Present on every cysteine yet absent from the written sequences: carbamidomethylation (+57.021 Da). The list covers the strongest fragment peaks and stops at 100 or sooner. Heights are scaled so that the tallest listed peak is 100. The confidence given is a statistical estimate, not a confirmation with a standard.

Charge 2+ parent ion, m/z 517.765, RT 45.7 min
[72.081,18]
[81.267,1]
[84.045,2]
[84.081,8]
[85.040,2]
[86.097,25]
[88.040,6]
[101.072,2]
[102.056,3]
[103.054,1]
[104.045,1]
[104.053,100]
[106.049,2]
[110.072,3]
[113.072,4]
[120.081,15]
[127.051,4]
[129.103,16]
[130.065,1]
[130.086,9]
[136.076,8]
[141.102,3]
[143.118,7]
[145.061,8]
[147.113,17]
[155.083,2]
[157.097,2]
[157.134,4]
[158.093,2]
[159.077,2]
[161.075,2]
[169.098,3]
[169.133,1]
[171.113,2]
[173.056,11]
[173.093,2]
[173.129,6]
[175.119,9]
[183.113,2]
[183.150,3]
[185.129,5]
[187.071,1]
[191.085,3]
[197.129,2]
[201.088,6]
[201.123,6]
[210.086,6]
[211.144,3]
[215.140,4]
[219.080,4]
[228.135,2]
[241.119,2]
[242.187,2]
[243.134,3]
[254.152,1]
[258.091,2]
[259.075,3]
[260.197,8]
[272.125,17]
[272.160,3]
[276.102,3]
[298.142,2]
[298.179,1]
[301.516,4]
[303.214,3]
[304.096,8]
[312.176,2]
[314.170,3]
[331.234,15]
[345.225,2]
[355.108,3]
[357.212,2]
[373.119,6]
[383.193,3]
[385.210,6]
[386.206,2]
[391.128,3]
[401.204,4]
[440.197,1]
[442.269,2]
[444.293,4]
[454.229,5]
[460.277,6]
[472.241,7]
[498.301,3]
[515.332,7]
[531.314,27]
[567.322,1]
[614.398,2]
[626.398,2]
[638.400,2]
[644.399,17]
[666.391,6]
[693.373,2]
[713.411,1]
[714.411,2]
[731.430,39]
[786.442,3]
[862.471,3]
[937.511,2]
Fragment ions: 147.11 is y_1, 260.20 is y_2, 331.23 is y_3, 460.28 is y_4, 531.31 is y_5, 644.40 is y_6, 731.43 is y_7, 862.47 is y_8, 173.06 is b_2, 304.10 is b_3, 391.13 is b_4, 129.10 is y_1-H2O, 130.09 is y_1-NH3, 242.19 is y_2-H2O, 442.27 is y_4-H2O, 357.21 is y_7-H2O^2, 373.12 is b_4-H2O, 88.04 is a_1, 145.06 is a_2, 276.10 is a_3, 157.13 is int(LA-CO), 173.09 is int(AE-CO), 173.13 is int(SL-CO), 183.11 is int(SL-H2O), 185.13 is int(LA), 191.09 is int(MS-CO), 201.09 is int(AE), 201.12 is int(SL), 219.08 is int(MS), 254.15 is int(SLA-H2O), 272.13 is int(AEA), 272.16 is int(SLA), 314.17 is int(LAE), 385.21 is int(LAEA), 401.20 is int(SLAE), 84.05 is Imm-E-H2O, 84.08 is Imm-K-NH3, 86.10 is Imm-L/I, 102.06 is Imm-E, 104.05 is Imm-M
Best match: DGMSLAEALK - 0.99
Formula: C43H75N11O16S
Monoisotopic mass: 1033.5114 Da
Matched intensity: 68%
Cleavages seen: 8 of 9
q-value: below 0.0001
Protein match: Proteasome subunit alpha (prcA, A0ABY6I2K3)
Position in protein: 172-181
Protein's organism: Streptomyces peucetius
Precursor neutral mass: 1033.515 Da
Stretches of unproven order: D1-G2
Likely interfering peptide: LRDLPAVGDVAVVAR (3+), giving 175.12 is y_1, 345.23 is y_3, 444.29 is y_4, 498.30 is b_4, 515.33 is y_5, 614.40 is y_6, 666.39 is b_6, 786.44 is y_8, 937.51 is b_9

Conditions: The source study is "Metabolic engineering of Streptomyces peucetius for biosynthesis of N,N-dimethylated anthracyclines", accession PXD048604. Origin (species): Streptomyces peucetius subsp. caesius. Proteolytic enzyme: trypsin. Acquisition details: instrument Q Exactive HF, fragmentation HCD.